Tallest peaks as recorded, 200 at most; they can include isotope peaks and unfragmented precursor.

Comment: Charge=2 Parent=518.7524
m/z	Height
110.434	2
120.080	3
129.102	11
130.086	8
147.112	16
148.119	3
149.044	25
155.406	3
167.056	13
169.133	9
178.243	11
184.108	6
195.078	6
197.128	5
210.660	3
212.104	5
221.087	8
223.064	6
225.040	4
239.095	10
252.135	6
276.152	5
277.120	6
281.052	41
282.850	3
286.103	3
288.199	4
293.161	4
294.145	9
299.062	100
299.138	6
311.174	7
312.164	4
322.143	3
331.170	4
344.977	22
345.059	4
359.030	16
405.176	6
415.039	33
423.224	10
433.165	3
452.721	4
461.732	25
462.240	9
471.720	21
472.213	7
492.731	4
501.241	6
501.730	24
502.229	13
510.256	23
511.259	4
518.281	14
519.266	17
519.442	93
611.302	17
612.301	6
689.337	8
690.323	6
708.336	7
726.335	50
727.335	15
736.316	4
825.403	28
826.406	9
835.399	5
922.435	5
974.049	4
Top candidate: NPVDTSFEK
Certainty: confident, 99%
Modified residues: none | Error: +2.9 ppm | Intensity explained: 31% | Observed mass: 1035.490 Da | Residues whose order the peaks leave open: none
Peaks accounted for: 120.080 -> immonium F | 129.102 -> y1-H2O | 130.086 -> y1-NH3 | 147.112 -> y1 | 184.108 -> a2 | 195.078 -> b2-NH3 | 212.104 -> b2 | 276.152 -> y2 | 293.161 -> b3-H2O | 294.145 -> b3-NH3 | 311.174 -> b3 | 423.224 -> y3 | 452.721 -> y8-H2O^2+ | 461.732 -> y8^2+ | 510.256 -> y4 | 511.259 -> y4 isotope | 611.302 -> y5 | 612.301 -> y5 isotope | 726.335 -> y6 | 727.335 -> y6 isotope | 825.403 -> y7 | 826.406 -> y7 isotope | 922.435 -> y8

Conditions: Sample from Pyropia haitanensis. Recorded for this sample: material: thalli; treatment: desiccation to 5% relative water content. The peptides come from proteins digested with trypsin. For these measurements the instrument was Orbitrap Fusion Lumos and fragmentation was done by HCD.